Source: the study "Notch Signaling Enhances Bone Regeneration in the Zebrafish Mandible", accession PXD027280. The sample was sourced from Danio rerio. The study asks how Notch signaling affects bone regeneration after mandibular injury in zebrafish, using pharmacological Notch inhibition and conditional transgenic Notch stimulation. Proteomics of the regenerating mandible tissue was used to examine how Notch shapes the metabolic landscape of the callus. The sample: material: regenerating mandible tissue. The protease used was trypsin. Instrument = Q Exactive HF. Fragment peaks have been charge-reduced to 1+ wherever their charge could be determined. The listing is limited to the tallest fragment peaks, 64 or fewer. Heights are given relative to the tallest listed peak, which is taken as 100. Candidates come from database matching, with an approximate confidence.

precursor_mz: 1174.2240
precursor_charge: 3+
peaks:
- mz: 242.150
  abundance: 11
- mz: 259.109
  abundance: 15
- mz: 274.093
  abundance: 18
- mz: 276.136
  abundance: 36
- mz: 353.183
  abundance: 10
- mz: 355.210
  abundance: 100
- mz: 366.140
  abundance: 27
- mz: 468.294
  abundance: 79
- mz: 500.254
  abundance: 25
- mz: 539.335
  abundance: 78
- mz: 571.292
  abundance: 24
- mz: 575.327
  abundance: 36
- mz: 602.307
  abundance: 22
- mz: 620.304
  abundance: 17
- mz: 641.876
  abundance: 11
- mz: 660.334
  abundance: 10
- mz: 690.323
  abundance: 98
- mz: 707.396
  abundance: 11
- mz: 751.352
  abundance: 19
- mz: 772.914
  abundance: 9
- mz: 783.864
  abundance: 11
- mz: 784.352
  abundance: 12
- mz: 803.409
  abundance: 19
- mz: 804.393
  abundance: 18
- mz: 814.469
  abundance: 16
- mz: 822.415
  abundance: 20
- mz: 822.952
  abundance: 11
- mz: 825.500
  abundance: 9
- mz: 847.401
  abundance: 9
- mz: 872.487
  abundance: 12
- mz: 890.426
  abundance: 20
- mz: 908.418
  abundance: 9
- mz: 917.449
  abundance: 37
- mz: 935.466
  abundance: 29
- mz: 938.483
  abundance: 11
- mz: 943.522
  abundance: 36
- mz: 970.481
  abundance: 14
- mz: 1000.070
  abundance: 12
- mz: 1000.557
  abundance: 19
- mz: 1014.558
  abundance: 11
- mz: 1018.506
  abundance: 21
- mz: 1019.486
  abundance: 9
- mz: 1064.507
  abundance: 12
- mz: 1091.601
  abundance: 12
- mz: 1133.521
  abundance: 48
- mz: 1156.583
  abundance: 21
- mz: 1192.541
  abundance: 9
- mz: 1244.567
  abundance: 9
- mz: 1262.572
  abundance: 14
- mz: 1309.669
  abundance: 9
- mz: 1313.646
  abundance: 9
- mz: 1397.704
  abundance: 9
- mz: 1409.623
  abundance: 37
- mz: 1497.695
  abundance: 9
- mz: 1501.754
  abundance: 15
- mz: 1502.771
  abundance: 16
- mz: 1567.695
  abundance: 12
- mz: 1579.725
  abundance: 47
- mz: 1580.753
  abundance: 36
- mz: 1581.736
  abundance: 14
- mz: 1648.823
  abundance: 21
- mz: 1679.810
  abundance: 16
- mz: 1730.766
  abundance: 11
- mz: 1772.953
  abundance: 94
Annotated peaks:
242.15	int LQ
259.11	b2-NH3
276.14	b2
355.21	y3
468.29	y4
539.34	y5
620.30	b6
690.32	y6
751.35	b7
803.41	y7
917.45	y8
935.47	b9
1018.51	y9
1133.52	y10
1244.57	y11-H2O
1262.57	y11
1409.62	y12
1579.73	y14
Leading candidate: FQSSAVMALQESSEAYLVGLFEDTNLC[+47.9847]AIHAK - about even
Measured neutral mass: 3519.650 Da